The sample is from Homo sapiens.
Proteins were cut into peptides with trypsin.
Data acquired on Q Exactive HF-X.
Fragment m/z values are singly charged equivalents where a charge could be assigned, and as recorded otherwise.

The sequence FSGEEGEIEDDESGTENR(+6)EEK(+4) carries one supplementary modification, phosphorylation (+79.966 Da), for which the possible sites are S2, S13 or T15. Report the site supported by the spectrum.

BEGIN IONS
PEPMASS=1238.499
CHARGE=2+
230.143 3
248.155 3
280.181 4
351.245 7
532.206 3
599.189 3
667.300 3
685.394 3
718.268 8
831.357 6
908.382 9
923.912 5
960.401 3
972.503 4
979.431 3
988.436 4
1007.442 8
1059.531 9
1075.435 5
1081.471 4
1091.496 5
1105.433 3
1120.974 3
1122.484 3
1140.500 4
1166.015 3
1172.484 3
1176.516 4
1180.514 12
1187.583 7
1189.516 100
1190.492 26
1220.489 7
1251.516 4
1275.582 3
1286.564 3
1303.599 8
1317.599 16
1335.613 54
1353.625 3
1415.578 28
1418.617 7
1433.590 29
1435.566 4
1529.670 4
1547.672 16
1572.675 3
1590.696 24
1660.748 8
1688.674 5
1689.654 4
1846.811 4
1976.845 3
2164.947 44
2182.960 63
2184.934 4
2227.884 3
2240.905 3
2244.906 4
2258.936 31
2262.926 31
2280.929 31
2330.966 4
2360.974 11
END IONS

The site of modification is S2; the peptide is FS(ph)GEEGEIEDDESGTENR(+6)EEK(+4). The modification must be on S2, not on S13, to fit y9 at 1059.531, y11 at 1303.599 and y13 at 1547.672. y9 at 1059.531, y11 at 1303.599 and y13 at 1547.672 will fit S2 but will not fit T15.

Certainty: very strong, 99%
Peak assignments: 1189.516 p-98^2+; 1547.672 y13; 1059.531 y9; 1303.599 y11; 718.268 b7-98; 1660.748 y14; 1418.617 y12; 831.357 b8-98; 1075.435 b10-98; 923.912 y16^2+; 280.181 y2; 1081.471 y19^2+; 1846.811 y16; 1529.670 y13-18; 988.436 y17^2+; 972.503 y8; 2227.884 b20-98; 1286.564 y11-17; 532.206 b5-98; 685.394 y5; 979.431 y17-18^2+; 960.401 b9-98